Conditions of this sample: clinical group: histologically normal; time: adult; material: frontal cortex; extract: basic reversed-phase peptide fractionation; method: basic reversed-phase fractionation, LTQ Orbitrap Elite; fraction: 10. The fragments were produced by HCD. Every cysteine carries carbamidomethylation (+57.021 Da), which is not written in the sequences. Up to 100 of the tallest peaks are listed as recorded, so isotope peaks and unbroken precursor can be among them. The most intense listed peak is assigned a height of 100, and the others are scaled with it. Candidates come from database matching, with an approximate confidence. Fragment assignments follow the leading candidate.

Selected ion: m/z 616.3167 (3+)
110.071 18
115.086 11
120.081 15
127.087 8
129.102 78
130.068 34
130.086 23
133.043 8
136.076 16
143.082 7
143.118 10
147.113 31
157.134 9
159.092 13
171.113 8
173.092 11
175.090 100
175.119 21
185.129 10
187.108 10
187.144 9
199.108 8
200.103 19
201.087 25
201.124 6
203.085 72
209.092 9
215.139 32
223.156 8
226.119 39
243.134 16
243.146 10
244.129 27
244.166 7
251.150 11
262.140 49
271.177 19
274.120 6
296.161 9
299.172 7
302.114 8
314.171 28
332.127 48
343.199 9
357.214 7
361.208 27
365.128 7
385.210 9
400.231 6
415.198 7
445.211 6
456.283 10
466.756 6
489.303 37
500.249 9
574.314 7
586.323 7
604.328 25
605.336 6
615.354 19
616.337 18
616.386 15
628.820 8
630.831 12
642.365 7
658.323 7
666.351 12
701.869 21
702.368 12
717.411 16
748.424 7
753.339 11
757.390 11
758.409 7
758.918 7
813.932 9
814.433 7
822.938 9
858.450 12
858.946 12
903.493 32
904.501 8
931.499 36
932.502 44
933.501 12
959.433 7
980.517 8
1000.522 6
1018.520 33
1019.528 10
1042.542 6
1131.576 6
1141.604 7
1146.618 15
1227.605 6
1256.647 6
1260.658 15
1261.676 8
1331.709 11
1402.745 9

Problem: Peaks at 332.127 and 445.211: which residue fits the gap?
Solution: The residue mass of leucine or isoleucine (L/I) is 113.084, which matches the gap of 113.084.

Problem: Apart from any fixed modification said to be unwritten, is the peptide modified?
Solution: Nope.

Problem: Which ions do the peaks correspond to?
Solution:
147.113: y1 +K
262.140: y2 +D
361.208: y3 +V
489.303: y4 +K
604.328: y5 +D
717.411: y6 +L
903.493: y7 +W
1018.520: y8 +D
1146.618: y9 +K
1260.658: y10 +N
630.831: y10++
666.351: y11++ +A
701.869: y12++ +A
758.409: y13++ +L
822.938: y14++ +E
858.450: y15++ +A
203.085: b2 +MA
332.127: b3 +E
445.211: b4 +L
129.102: y1-H2O
130.086: y1-NH3
244.129: y2-H2O
343.199: y3-H2O
586.323: y5-H2O
813.932: y14-H2O++
175.090: a2
115.086: int AA-CO
143.082: int AA
157.134: int LA-CO
173.092: int AE-CO
185.129: int LA
201.087: int AE
215.139: int EL-CO
243.134: int EL
243.146: int NK
274.120: int DW-CO
296.161: int AEL-H2O
302.114: int DW
314.171: int AEL
357.214: int LDK
385.210: int AELA
415.198: int DWL
456.283: int LDKV
159.092: imm(W)
605.336: y5 M+1
702.368: y12++ M+1
758.918: y13++ M+1
814.433: y14-H2O++ M+1
858.946: y15++ M+1
904.501: y7 M+1
1019.528: y8 M+1

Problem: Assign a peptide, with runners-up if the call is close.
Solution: MAELAANKDWLDKVDK
Assignment confidence: very strong

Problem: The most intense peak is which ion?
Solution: m/z 175.090 corresponds to a2, i.e. the first 2 residues (MA), charge 1+, minus CO.

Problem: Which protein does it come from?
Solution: Spectrin beta chain, non-erythrocytic 2 (SPTBN2, O15020), residues 1323 to 1338.